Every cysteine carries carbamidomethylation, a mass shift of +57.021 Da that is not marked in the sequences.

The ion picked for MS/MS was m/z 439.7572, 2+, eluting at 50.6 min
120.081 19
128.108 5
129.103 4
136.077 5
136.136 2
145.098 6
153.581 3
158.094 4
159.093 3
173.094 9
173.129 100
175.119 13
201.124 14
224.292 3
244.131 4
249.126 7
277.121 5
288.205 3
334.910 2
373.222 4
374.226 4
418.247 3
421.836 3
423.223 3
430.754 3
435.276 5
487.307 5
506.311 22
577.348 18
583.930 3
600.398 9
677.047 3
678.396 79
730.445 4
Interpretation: SITAAFLR, 99%
Modified residues: none; Matched intensity: 80%; Bonds covered: 6 of 7; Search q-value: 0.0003; Residues the ladder does not order: S1-I2
What each peak is:
a2+	173.129
y6+	678.396
y4+	506.311
imm. F	120.081
y5+	577.348
b2+	201.124
y1+	175.119
internal TA	173.094
internal TA-CO	145.098
y3+	435.276
internal TAA	244.131
y1-NH3+	158.094
y2+	288.205
parent-H2O++	430.754
y3-NH3+	418.247

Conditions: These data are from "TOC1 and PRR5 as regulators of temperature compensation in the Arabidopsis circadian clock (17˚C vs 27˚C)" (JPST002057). Biological source: Arabidopsis thaliana. Digestion was done with trypsin. Instrument used: Orbitrap Exploris 480. Fragmentation used: HCD.